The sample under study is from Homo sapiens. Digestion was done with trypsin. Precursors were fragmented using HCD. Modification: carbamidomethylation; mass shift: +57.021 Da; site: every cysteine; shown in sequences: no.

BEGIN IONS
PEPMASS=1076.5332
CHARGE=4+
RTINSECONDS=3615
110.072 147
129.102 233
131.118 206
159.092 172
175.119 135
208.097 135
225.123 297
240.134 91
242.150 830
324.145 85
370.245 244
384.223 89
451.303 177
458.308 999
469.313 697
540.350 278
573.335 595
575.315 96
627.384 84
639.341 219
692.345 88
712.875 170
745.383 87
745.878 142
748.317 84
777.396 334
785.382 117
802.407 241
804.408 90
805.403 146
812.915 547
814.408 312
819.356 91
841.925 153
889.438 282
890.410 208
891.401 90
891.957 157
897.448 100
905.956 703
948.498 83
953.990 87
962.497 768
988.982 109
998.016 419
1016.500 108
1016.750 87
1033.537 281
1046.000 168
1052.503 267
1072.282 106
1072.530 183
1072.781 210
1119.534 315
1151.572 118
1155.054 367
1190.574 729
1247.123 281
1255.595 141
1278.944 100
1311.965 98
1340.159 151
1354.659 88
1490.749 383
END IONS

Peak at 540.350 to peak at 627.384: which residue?
With a residue mass of 87.032, serine (S) matches the gap of 87.034.

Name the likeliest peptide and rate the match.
{"LQKVASWQAHQFEAWIAAFNYWHPEIVYSGGDDGLLR": 0.99}

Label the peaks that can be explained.
* 175.119 = y1
* 458.308 = y4
* 573.335 = y5
* 745.383 = y7
* 802.407 = y8
* 889.438 = y9
* 1052.503 = y10
* 1151.572 = y11
* 1490.749 = y14
* 745.878 = y14 2+
* 814.408 = y15 2+
* 988.982 = y17 2+
* 1046.000 = y18 2+
* 1119.534 = y19 2+
* 1155.054 = y20 2+
* 1190.574 = y21 2+
* 1247.123 = y22 2+
* 1340.159 = y23 2+
* 1278.944 = y33 3+
* 1311.965 = y34 3+
* 1354.659 = y35 3+
* 242.150 = b2
* 370.245 = b3
* 469.313 = b4
* 540.350 = b5
* 627.384 = b6
* 575.315 = b10 2+
* 639.341 = b11 2+
* 712.875 = b12 2+
* 777.396 = b13 2+
* 812.915 = b14 2+
* 905.956 = b15 2+
* 962.497 = b16 2+
* 998.016 = b17 2+
* 1033.537 = b18 2+
* 785.382 = y8-NH3
* 805.403 = y15-H2O 2+
* 225.123 = b2-NH3
* 451.303 = b4-H2O
* 804.408 = b14-NH3 2+
* 897.448 = b15-NH3 2+
* 953.990 = b16-NH3 2+
* 1072.282 = prec-NH3 4+
* 324.145 = internal WH
* 110.072 = Imm-H
* 159.092 = Imm-W
* 1072.530 = prec-NH3 4+ iso1
* 1072.781 = prec-NH3 4+ iso2

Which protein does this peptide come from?
Diphthine methyltransferase (DPH7, Q9BTV6), residues 185 to 221.

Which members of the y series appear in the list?
y1, y4, y5, y7, y8, y9, y10, y11, y14, y15, y17, y18, y19, y20, y21, y22, y23, y33, y34 and y35.

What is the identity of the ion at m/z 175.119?
m/z 175.119 is due to y1, that is, the last residue (R), charge 1+.

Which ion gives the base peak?
The m/z 458.308 peak is y4, meaning the last 4 residues (GLLR), charge 1+.